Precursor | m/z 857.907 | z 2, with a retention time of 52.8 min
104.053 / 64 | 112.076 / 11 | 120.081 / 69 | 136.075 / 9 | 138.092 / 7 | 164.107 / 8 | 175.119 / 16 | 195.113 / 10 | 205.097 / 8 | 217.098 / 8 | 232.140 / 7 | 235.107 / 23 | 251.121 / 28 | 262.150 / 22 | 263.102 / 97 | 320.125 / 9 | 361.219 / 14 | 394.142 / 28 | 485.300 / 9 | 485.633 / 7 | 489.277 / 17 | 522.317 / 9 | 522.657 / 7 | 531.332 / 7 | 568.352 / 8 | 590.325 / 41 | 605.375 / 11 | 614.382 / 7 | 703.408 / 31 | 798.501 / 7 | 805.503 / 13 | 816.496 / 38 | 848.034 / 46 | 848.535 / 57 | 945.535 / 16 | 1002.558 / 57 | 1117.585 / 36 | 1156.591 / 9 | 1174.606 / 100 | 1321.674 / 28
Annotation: 175.119 y1 +R | 262.150 y2 +S | 361.219 y3 +V | 489.277 y4 +Q | 590.325 y5 +T | 703.408 y6 +L | 816.496 y7 +L | 945.535 y8 +E | 1002.558 y9 +G | 1117.585 y10 +D | 1174.606 y11 +G | 1321.674 y12 +F | 263.102 b2 +FD | 394.142 b3 +M | 1156.591 y11-H2O | 235.107 a2 | 205.097 FG internal | 320.125 FGD internal | 104.053 immonium M | 120.081 immonium F
Interpretation: FDMFGDGELLTQVSR
Posterior probability: 0.99
Other possibilities: none close
Modified residues: none | Share of listed intensity explained: 72% | Bonds covered: 13 of 14 | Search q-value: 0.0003 | Neutral mass: 1713.799 Da | Order not fixed by the main ion series: F1-D2

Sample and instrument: Origin (species): Homo sapiens. Conditions of this sample: clinical group: pseudoexfoliation glaucoma. Proteins were subjected to digestion with trypsin. The instrument was Q Exactive, and the fragmentation method was HCD.